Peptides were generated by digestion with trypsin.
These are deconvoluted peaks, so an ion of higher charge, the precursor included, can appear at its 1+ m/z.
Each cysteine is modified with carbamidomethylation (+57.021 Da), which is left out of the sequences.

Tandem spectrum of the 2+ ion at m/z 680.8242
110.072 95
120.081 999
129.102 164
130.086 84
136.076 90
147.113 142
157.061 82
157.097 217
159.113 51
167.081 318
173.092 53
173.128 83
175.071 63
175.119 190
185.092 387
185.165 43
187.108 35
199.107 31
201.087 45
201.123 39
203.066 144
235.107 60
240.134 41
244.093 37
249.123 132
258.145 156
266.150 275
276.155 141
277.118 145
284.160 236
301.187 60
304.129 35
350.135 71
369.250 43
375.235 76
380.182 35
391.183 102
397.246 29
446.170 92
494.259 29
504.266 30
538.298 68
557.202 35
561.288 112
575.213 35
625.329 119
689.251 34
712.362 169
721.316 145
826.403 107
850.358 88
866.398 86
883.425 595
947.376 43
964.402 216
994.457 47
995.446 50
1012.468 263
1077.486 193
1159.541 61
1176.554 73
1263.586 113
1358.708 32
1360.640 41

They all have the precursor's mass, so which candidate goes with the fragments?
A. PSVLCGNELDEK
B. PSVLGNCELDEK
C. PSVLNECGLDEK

Answer: C
How many b and y ions match? 11 for A, 11 for B and 14 for C.

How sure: 99%
Identified fragments: 129.102 y1-H2O; 130.086 y1-NH3; 147.113 y1; 157.097 a2; 159.113 SV-CO internal; 167.081 b2-H2O; 185.092 b2; 187.108 SV internal; 244.093 NE internal; 258.145 y2-H2O; 266.150 b3-H2O; 276.155 y2; 284.160 b3; 369.250 a4; 391.183 y3; 397.246 b4; 446.170 CGLD internal; 494.259 b5-NH3; 504.266 y4; 561.288 y5; 721.316 y6; 850.358 y7; 947.376 y8-NH3; 964.402 y8; 1077.486 y9; 1176.554 y10; 1263.586 y11; 1360.640 precursor